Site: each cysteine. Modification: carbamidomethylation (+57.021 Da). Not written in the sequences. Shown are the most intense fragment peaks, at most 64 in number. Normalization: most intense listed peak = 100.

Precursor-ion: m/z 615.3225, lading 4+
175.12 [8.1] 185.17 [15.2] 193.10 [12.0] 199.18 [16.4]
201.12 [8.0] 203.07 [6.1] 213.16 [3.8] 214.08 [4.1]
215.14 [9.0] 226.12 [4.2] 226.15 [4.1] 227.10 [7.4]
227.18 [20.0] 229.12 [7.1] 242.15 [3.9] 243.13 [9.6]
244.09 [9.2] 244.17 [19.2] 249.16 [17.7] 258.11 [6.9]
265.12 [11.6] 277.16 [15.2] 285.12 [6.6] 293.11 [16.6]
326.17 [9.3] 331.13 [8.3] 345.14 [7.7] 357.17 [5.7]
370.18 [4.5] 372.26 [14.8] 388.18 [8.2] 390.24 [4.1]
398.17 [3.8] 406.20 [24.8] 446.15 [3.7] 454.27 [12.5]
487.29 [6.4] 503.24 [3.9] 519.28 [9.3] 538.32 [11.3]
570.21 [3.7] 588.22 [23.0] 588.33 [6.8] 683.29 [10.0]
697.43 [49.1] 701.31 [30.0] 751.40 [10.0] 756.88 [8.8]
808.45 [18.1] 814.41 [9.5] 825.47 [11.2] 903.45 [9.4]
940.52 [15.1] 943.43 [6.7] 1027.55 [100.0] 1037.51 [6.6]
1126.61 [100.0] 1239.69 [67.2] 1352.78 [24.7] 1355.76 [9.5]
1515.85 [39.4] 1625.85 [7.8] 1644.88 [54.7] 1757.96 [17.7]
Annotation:
244.17	y2 +PK
372.26	y3 +K
487.29	y4 +D
697.43	y6 +PI
825.47	y7 +Q
940.52	y8 +D
1027.55	y9 +S
1126.61	y10 +V
1239.69	y11 +I
1352.78	y12 +L
1515.85	y13 +Y
1644.88	y14 +E
1757.96	y15 +L
258.11	b3 +AAD
345.14	b4 +S
588.22	b7 +AGD
701.31	b8 +L
943.43	b10 +LE
226.15	y2-H2O
808.45	y7-NH3
398.17	b5-H2O
570.21	b7-H2O
683.29	b8-H2O
185.17	int IV-CO
199.18	int LL-CO
201.12	int DL-CO
203.07	int DS
213.16	int IV
215.14	int LE-CO
226.12	int QP
227.18	int LL
229.12	int DL
243.13	int LE
244.09	int DQ
249.16	int YL-CO
265.12	int EY-CO
277.16	int YL
293.11	int EY
326.17	int PID
331.13	int SDQ
388.18	int LEY-H2O
390.24	int YLI
406.20	int LEY
519.28	int LLEY
Rank 1: AADSAGDLLEYLIVSDQPIDKPK
Probability correct: 99%
Modified residues: none | Mass error: -1.2 ppm | Cleavages seen: 16 of 22 | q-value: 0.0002 | Stretches of unproven order: A1-D3, A5-D7, P18-I19, P22-K23

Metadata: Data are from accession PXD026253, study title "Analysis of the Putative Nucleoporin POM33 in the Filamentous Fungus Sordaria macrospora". The sample analysed here came from Sordaria macrospora. Experimental condition: material: mycelium; medium: biomalt maize medium (BMM), liquid; time: 3 days growth; extract: anti-TagRFP-T pulldown, in-gel tryptic digest. Proteolytic enzyme: trypsin. The spectra were recorded on Q Exactive HF. The software merged each recognised isotope cluster into one peak at charge 1.